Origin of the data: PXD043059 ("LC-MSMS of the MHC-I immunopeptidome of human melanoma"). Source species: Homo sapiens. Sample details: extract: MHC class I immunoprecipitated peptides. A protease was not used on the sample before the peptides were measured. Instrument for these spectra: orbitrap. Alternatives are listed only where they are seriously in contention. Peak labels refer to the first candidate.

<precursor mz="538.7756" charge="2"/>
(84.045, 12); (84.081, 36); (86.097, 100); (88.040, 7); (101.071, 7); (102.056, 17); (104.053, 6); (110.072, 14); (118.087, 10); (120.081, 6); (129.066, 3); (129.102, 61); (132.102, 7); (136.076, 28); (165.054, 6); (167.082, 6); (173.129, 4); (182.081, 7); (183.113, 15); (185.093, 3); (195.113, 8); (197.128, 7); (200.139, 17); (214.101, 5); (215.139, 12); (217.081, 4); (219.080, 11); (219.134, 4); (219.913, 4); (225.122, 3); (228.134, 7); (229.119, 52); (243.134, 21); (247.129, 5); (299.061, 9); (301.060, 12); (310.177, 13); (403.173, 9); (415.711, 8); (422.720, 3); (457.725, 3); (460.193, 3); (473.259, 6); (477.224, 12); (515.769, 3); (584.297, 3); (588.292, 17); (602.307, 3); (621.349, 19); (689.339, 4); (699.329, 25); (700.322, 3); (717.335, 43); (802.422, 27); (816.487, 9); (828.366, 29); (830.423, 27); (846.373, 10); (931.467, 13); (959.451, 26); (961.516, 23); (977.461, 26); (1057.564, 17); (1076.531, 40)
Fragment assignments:
y1: 118.09
y2: 247.13
y8: 961.52
b3: 403.17
b4: 460.19
b5: 588.29
b6: 717.34
b7: 830.42
b7²⁺: 415.71
b8: 959.45
y2-H2O: 229.12
b6-H2O: 699.33
b6-NH3: 700.32
a1: 88.04
a2: 219.08
a6: 689.34
a7: 802.42
a8: 931.47
immonium E-H2O: 84.05
immonium K-NH3: 84.08
immonium L/I: 86.10
immonium E: 102.06
immonium M: 104.05
Match: DMRGKELEV - 0.99
Mods: none
Explained intensity: 51%
Backbone bonds with an ion: 7 of 8
Organism: Homo sapiens
Observed mass: 1075.537 Da